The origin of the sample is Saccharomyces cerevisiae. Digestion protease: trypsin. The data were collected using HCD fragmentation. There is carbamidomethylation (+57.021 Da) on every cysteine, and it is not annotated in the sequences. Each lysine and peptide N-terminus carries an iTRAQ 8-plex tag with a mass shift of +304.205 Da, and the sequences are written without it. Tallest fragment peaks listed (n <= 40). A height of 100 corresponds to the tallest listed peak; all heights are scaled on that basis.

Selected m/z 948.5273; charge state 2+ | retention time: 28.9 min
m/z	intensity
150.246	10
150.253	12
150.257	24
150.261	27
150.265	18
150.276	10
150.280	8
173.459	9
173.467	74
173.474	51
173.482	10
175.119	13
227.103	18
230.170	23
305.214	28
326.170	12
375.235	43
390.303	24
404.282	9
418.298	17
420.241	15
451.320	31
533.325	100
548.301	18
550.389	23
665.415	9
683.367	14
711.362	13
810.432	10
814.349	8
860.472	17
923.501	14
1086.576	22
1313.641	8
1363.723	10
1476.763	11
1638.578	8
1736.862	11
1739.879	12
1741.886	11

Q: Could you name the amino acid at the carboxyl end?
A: Lysine (K)

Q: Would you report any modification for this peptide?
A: Modifications to report: none.

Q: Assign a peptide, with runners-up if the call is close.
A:
* LDPTEIEEDVK, probability 99%

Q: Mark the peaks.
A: y1 +K 451.320 | y2 +V 550.389 | y3 +D 665.415 | y5 +EE 923.501 | y9 1363.723 | b1 +L 418.298 | b2 +D 533.325 | b5 +PTE 860.472 | a1 390.303 | intact tag 305.214

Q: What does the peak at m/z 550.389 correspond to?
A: m/z 550.389 is labelled y2, which refers to the last 2 residues (VK), charge 1+.

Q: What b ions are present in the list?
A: b1, b2 and b5.